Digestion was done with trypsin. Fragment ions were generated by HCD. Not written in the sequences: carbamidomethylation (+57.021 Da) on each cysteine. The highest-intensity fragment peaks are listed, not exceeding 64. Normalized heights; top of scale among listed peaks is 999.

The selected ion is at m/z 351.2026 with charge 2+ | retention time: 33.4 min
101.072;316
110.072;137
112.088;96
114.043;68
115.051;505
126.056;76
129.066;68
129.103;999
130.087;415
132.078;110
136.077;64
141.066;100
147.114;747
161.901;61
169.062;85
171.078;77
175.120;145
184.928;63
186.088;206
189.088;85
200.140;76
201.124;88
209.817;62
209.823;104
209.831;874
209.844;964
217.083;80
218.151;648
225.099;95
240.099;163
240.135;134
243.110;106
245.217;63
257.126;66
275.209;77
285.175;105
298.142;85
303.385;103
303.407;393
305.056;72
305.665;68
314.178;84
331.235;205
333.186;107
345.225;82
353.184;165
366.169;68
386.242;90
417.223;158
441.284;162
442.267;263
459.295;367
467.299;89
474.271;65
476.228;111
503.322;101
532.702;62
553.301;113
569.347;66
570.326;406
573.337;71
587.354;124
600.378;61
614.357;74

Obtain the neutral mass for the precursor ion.
That works out to 700.391 Da: (m/z − 1.00728) × 2.

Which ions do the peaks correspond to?
147.114,y1+ +K
218.151,y2+ +A
331.235,y3+ +L
459.295,y4+ +Q
587.354,y5+ +Q
115.051,b2+ +GG
243.110,b3+ +Q
129.103,y1-H2O+
130.087,y1-NH3+
200.140,y2-H2O+
201.124,y2-NH3+
441.284,y4-H2O+
442.267,y4-NH3+
570.326,y5-NH3+
314.178,y6-NH3++
225.099,b3-H2O+
101.072,Q immonium

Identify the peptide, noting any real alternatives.
GGQQLAK - secure, 99%

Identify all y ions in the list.
y1, y2, y3, y4 and y5.

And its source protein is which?
V-type proton ATPase subunit D 1 (Vha36-1, Q9V7D2), residues 127 to 133; it is shared, with other genes numbering 1.

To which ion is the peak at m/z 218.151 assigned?
The peak at m/z 218.151 comes from y2+, that is, the last 2 residues (AK), charge 1+.

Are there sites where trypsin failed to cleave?
No missed sites.